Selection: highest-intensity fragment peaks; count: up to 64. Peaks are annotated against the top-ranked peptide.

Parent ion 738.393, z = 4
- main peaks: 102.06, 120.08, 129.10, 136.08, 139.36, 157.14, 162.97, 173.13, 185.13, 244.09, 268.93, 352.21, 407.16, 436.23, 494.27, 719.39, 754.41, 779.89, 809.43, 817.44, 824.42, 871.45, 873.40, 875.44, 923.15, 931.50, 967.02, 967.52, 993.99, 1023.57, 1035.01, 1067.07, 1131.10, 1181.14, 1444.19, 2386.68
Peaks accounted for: y7 at 871.45, y7^2 at 436.23, y14^2 at 817.44, y16^2 +LD at 931.50, y17^2 +A at 967.02, y18^2 +I at 1023.57, y19^2 +S at 1067.07, y21^2 +GA at 1131.10, y21^3 at 754.41, b2 +LA at 185.13, y8-NH3 at 967.52, a2 at 157.14, internal-DQ at 244.09, internal-YDQ at 407.16, imm E at 102.06, imm Y at 136.08
Ranking:
  LAYDQVGASIALDVAREHGLPEDILER (90%)
Mods: none
Formula: C129H208N36O43
Explained intensity: 61%
Bonds covered: 8 of 26
Protein match: Endonuclease MutS2 (mutS2, A0A4P6HK61)
Order taken from the database: L1-A2, Y3-V6, G7-A8, L12-D13, V14-L20, P21-R27

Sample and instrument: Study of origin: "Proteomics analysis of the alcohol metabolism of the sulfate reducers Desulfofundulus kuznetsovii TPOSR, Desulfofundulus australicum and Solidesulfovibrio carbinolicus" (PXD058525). Sample conditions: material: cells; genotype: wild type; treatment: electron donor: ethanol; dose: 20 mM; medium: sulfate basal medium with cobalt and vitamin B12; time: mid-exponential phase. Digest: trypsin. Measured on Orbitrap Exploris 480 (HCD).